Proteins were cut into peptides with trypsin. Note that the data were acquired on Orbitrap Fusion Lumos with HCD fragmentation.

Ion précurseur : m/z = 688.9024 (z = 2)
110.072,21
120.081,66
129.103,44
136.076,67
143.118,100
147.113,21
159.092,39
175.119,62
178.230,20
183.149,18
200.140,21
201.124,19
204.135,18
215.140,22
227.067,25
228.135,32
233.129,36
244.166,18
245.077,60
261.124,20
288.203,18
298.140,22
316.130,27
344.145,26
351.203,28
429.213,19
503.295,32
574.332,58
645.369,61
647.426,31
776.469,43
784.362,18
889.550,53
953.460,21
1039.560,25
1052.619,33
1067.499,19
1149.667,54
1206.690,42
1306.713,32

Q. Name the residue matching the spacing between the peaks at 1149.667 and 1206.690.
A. The match is glycine (G): gap 57.023, residue mass 57.021.

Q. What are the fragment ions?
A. {"175.119": "y1", "288.203": "y2", "647.426": "y5", "776.469": "y6", "889.550": "y7", "1052.619": "y8", "1149.667": "y9", "1206.690": "y10", "228.135": "b2", "143.118": "a1", "200.140": "a2", "233.129": "internal PY-CO", "261.124": "internal PY", "120.081": "imm(F)", "136.076": "imm(Y)"}

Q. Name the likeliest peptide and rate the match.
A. [Carbamidomethyl]-LGPYLEFLVLR
Confidence in the match: probable
Other contenders: none